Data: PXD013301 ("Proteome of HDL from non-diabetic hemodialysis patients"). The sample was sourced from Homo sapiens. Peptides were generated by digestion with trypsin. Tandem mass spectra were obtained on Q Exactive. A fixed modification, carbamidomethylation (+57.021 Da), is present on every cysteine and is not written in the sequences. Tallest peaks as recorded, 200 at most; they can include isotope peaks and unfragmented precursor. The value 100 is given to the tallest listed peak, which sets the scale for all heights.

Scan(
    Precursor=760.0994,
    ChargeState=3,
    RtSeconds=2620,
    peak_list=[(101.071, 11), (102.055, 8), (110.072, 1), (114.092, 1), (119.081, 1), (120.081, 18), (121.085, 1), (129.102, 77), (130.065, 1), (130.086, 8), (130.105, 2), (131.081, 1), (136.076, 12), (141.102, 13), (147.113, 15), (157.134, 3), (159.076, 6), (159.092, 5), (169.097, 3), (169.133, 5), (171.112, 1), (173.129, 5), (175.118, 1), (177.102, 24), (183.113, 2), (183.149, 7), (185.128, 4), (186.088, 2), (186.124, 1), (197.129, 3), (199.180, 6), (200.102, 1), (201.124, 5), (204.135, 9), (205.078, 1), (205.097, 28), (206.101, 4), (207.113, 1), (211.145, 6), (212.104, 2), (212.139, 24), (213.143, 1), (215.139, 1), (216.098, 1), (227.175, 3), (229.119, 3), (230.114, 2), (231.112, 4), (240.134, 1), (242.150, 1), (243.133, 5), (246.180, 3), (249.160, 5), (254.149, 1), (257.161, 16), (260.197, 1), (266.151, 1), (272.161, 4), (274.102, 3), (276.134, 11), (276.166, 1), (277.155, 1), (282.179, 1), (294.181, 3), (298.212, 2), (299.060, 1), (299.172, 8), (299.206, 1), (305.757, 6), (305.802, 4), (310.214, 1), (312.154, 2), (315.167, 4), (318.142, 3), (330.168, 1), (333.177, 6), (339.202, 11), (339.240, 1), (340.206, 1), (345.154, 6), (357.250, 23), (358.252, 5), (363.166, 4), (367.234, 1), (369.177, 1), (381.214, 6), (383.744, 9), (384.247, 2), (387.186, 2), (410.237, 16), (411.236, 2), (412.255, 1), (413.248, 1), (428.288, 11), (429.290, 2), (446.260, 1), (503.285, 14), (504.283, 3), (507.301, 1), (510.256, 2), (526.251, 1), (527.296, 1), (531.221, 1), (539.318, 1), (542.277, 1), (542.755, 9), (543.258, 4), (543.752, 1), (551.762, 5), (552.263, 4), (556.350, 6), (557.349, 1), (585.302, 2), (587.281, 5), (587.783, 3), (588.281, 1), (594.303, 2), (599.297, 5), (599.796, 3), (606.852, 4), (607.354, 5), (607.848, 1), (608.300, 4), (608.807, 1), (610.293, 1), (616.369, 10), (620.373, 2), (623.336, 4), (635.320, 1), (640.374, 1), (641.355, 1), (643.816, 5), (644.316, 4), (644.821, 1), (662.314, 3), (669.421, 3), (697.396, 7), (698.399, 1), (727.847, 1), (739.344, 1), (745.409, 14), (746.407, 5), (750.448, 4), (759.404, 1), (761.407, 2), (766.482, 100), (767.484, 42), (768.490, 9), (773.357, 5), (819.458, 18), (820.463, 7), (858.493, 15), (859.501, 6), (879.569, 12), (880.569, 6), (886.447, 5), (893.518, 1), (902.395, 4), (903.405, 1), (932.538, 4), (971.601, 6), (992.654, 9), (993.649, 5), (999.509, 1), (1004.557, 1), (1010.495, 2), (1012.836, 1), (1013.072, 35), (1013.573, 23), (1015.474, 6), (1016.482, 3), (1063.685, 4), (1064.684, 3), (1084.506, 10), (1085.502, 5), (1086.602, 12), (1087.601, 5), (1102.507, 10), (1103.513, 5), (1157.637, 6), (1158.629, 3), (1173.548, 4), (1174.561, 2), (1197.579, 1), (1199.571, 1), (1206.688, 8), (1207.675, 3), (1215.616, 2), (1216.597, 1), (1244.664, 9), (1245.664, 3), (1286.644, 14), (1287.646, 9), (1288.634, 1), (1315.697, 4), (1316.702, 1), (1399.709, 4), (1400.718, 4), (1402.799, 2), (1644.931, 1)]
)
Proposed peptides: {"IYSNHSALESLALIPLQAPLK": 0.99}
Molecular formula: C105H172N26O30; Mass error: +1.4 ppm; Explained intensity: 48%; Cleavages seen: 15 of 20; Protein's organism: Homo sapiens; Measured neutral mass: 2277.276 Da
Fragment ions:
imm Q	101.071
imm E	102.055
imm H	110.072
y1-H2O	129.102
y1-NH3	130.086
y1-H2O 13C	130.105
imm Y	136.076
y1	147.113
a2	249.160
internal SAL-H2O	254.149
y2	260.197
internal SAL	272.161
b2	277.155
internal APL	282.179
internal LAL	298.212
internal LES-H2O	312.154
internal LES	330.168
internal PLQ	339.202
y3-H2O	339.240
internal PLQ 13C	340.206
y3	357.250
y3 13C	358.252
y7++	383.744
y7++ 13C	384.247
b7++	387.186
internal PLQA	410.237
y4	428.288
y4 13C	429.290
y5-NH3	539.318
b10-H2O++	542.755
b10-H2O++ 13C	543.258
b10++	551.762
b10++ 13C	552.263
y5	556.350
y5 13C	557.349
b11-H2O++	599.297
b11-H2O++ 13C	599.796
b11++	608.300
b11++ 13C	608.807
internal PLQAPL	620.373
b12-NH3++	635.320
b12++	643.816
b12++ 13C	644.316
b12++ 13C2	644.821
y6	669.421
y7	766.482
y7 13C	767.484
y7 13C2	768.490
b7	773.357
y8	879.569
y8 13C	880.569
b8	886.447
y9	992.654
y9 13C	993.649
b9	1015.474
b9 13C	1016.482
y10	1063.685
y10 13C	1064.684
b10-H2O	1084.506
b10-H2O 13C	1085.502
b10	1102.507
b10 13C	1103.513
b11-H2O	1197.579
b11	1215.616
b12	1286.644
b12 13C	1287.646
b13	1399.709
b13 13C	1400.718